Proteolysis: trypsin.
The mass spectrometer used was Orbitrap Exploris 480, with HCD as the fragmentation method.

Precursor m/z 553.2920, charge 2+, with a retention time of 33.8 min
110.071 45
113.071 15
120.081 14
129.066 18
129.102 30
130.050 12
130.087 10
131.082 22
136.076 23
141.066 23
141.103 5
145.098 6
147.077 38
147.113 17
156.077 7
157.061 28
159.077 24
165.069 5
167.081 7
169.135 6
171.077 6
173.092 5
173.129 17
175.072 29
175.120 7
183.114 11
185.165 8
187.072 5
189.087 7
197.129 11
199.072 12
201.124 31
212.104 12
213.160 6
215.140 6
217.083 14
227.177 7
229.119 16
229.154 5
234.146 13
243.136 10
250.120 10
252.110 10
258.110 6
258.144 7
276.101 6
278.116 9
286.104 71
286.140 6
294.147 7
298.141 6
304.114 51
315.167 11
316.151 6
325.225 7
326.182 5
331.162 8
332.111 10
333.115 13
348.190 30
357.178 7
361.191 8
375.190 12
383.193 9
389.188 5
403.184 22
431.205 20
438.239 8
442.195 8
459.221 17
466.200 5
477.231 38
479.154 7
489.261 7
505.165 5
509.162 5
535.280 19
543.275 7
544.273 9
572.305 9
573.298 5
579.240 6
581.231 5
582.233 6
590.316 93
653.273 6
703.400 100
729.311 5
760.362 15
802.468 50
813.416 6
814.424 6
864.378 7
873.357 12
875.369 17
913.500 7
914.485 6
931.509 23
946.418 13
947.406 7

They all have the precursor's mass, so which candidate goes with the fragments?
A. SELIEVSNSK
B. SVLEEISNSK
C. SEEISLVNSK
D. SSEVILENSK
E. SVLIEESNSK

(D)

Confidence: very high
What each peak is: 703.400 y6; 590.316 y5; 286.104 b3-H2O; 304.114 b3; 802.468 y7; 477.231 y4; 147.077 a2; 201.124 int. EV-CO; 348.190 y3; 129.102 y1-H2O; 175.072 b2; 157.061 b2-H2O; 931.509 y8; 403.184 b4; 147.113 y1; 459.221 y4-H2O; 229.119 int. EV; 217.083 int. SE; 234.146 y2; 199.072 int. SE-H2O; 375.190 a4; 130.087 y1-NH3; 243.136 int. LE; 572.305 y5-H2O; 331.162 y3-NH3; 185.165 int. VI-CO; 189.087 int. SE-CO; 227.177 int. IL; 357.178 int. LEN; 913.500 y8-H2O; 316.151 int. SEV; 914.485 y8-NH3; 213.160 int. VI; 298.141 int. SEV-H2O; 215.140 int. LE-CO